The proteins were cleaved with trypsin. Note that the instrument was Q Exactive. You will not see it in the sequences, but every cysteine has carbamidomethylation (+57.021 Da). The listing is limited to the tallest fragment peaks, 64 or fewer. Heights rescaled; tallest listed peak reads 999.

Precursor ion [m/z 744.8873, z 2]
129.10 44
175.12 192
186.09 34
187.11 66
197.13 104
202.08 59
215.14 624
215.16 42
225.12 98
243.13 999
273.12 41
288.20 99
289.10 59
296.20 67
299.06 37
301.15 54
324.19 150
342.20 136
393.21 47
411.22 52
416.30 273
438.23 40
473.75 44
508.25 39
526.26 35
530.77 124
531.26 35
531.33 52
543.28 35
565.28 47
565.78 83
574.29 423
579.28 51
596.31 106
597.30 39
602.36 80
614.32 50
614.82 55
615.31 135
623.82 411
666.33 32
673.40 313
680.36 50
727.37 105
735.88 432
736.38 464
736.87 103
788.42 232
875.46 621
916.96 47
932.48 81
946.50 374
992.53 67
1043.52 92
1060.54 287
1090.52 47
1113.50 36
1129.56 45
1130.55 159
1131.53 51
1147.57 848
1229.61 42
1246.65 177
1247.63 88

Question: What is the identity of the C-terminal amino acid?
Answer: Arginine, i.e. R.

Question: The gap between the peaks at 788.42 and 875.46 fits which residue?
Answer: Gap: 87.04 | Match: serine (S) | Residue mass: 87.03

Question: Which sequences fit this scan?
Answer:
1. ELVSNASDAADKLR - near certain

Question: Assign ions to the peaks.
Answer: 175.12 (y1+), 288.20 (y2+), 416.30 (y3+), 602.36 (y5+), 673.40 (y6+), 788.42 (y7+), 875.46 (y8+), 438.23 (y8++), 946.50 (y9+), 473.75 (y9++), 1060.54 (y10+), 530.77 (y10++), 1147.57 (y11+), 574.29 (y11++), 1246.65 (y12+), 623.82 (y12++), 680.36 (y13++), 243.13 (b2+), 342.20 (b3+), 543.28 (b5+), 614.32 (b6+), 1043.52 (y10-NH3+), 1129.56 (y11-H2O+), 1130.55 (y11-NH3+), 565.28 (y11-H2O++), 565.78 (y11-NH3++), 1229.61 (y12-NH3+), 614.82 (y12-H2O++), 615.31 (y12-NH3++), 225.12 (b2-H2O+), 324.19 (b3-H2O+), 411.22 (b4-H2O+), 596.31 (b6-H2O+), 215.14 (a2+), 735.88 (parent-H2O++), 736.38 (parent-NH3++), 186.09 (int(NA)), 187.11 (int(VS)), 202.08 (int(SN)), 273.12 (int(SNA)), 301.15 (int(VSN))

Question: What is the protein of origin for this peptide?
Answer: Chaperone protein HtpG (htpG, Q2SZZ0, Burkholderia thailandensis), residues 33 to 46.

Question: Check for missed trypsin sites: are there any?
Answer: Uncut after K12; total 1.

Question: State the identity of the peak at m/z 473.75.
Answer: m/z: 473.75 | Ion: y9++ | Description: the last 9 residues (ASDAADKLR), charge 2+

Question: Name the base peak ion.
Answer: The peak at m/z 243.13 is assigned to b2+, which represents the first 2 residues (EL), charge 1+.